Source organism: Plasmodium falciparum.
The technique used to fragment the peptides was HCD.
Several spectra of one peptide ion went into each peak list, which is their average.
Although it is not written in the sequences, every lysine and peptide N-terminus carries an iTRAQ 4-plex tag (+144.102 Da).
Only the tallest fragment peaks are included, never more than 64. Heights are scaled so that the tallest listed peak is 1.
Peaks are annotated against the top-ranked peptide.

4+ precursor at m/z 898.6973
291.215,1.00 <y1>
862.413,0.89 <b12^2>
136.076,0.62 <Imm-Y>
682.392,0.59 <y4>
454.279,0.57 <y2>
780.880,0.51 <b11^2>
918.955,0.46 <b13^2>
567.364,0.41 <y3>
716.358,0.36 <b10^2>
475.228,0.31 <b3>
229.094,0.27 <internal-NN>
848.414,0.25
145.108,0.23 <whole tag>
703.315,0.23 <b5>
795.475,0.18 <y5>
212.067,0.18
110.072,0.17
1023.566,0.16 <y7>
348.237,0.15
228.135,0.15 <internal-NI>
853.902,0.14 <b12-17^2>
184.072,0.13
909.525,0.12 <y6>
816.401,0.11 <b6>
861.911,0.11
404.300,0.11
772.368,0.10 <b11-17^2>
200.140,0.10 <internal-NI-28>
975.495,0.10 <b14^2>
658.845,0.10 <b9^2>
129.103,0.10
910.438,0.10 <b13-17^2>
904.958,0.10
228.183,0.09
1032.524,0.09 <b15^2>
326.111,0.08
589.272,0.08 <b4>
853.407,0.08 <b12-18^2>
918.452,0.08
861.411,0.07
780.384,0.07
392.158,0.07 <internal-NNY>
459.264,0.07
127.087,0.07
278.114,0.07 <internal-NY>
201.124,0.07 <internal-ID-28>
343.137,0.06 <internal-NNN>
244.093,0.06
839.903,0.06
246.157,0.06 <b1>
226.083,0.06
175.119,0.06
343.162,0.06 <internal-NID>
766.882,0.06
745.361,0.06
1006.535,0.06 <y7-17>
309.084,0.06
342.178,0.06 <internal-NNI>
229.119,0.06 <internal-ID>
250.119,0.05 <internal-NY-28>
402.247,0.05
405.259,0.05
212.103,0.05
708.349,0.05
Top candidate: TNDNNINNKDEYIINNNNYNNIDLYK
Confidence in the match: near certain
Alternatives: none
Molecular formula: C146[13C]9H239N42[15N]3O53
Monoisotopic mass: 3590.7603 Da
Order not shown by the fragments: N2-D3, N7-K9, N16-Y19